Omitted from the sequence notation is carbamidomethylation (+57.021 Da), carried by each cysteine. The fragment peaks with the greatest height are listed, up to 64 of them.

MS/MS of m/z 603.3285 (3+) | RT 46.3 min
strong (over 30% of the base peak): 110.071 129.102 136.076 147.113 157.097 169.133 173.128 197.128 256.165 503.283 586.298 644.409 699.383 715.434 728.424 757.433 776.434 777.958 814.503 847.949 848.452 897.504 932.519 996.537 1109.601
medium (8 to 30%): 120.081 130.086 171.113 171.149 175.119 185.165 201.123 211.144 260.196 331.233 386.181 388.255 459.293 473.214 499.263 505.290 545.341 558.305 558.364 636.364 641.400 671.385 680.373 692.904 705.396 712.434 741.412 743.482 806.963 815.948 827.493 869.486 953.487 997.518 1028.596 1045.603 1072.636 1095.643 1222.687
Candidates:
* ISFTHLIGYAM(ox)VQAIK (prob. 0.99)
Modified residues: oxidation on M11
Chemical formula: C84H134N20O22S
Mass error: -3.6 ppm
Protein: Multifunctional 2-oxoglutarate metabolism enzyme (kgd, A0AA37FC62)
Protein positions: 195-210
Taxon: Streptomyces albidoflavus
Observed mass: 1806.964 Da
Order taken from the database: F3-T4, I7-G8
Peak assignments: 110.071 (imm(H)), 120.081 (imm(F)), 129.102 (y1-H2O), 130.086 (y1-NH3), 136.076 (imm(Y)), 147.113 (y1), 173.128 (a2), 201.123 (b2), 260.196 (y2), 331.233 (y3), 386.181 (internal FTH), 459.293 (y4), 473.214 (internal SFTH), 499.263 (internal FTHL), 558.305 (a5), 558.364 (y5), 586.298 (b5), 641.400 (y6-CH4SO), 671.385 (a6), 680.373 (y12++), 699.383 (b6), 705.396 (y6), 712.434 (y7-CH4SO), 776.434 (y7), 815.948 (y15-CH4SO++), 847.949 (y15++), 848.452 (y15++ 13C), 869.486 (b8), 932.519 (y9-CH4SO), 1045.603 (y10-CH4SO), 1109.601 (y10), 1222.687 (y11)
Further peaks fit a co-eluting peptide: VPVPTGSVTDLVVELKR [z=3] - 175.119 (y1), 197.128 (b2), 545.341 (y4), 644.409 (y5), 743.482 (y6), 953.487 (b10), 1072.636 (y9)

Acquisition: The sample was digested using trypsin. MS2 spectra: HCD, acquired on Orbitrap Exploris 480.